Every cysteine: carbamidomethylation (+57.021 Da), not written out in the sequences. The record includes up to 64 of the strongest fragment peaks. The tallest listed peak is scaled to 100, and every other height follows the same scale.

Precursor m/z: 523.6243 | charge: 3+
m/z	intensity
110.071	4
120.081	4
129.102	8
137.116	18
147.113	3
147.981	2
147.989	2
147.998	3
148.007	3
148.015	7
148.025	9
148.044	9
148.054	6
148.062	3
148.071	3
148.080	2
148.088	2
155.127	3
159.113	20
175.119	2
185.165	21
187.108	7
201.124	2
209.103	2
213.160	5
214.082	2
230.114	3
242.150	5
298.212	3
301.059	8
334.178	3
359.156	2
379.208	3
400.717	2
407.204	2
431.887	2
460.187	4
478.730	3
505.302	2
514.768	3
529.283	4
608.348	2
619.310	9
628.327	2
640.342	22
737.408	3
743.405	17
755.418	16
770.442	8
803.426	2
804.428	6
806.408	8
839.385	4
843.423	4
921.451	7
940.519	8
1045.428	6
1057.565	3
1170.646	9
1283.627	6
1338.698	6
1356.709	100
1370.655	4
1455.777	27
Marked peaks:
ion	m/z
y1 +K[Label:13C(6)15N(2)]	155.127
y7	921.451
y8 +K[Label:13C(6)15N(2)]	1057.565
y8++	529.283
y9 +I	1170.646
y11 +GE	1356.709
y12 +V	1455.777
b2 +LV	213.160
y1-H2O	137.116
y11-H2O	1338.698
a2	185.165
Leading candidate: LVGEIK[Label:13C(6)15N(2)]EEEK[Label:13C(6)15N(2)]NEK[Label:13C(6)15N(2)], probability 0.98
Modifications: a heavy SILAC label on K6, a heavy SILAC label on K10 and a heavy SILAC label on K13 | Elemental formula: C48[13C]18H113N11[15N]6O25 | Calculated monoisotopic mass: 1567.8519 Da | Precursor mass error: -0.6 ppm | Explained intensity: 42% | Cleavages seen: 6 of 12 | Order not shown by the fragments: G3-E4, E7-E12

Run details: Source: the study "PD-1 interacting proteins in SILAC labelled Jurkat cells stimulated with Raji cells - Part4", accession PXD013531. Sample: Homo sapiens. The study identifies proteins that interact with PD-1 in Jurkat T cells expressing Twin-Strep-tagged PD-1 after contact with SILAC heavy-labelled Raji B cells, expressing or lacking PD-L1, that present the superantigen SEE. Cells were analysed before stimulation and after 2 min of stimulation, in three independent replicates. Jurkat-PD-1-OST cells mixed with SILAC heavy (Lys8/Arg10) Raji cells plus SEE, lysed in n-dodecyl-β-maltoside, Strep-Tactin affinity purification, trypsin digestion; Orbitrap Fusion Lumos HCD data-dependent acquisition. Sample details: strain: Jurkat T cells with heavy-labelled Raji B cells; material: PD-1-OST affinity-purified complexes from cell lysate; extract: Strep-Tactin affinity purification. Enzyme used for proteolysis: trypsin. Recorded on Orbitrap Fusion Lumos. The software merged each recognised isotope cluster into one peak at charge 1.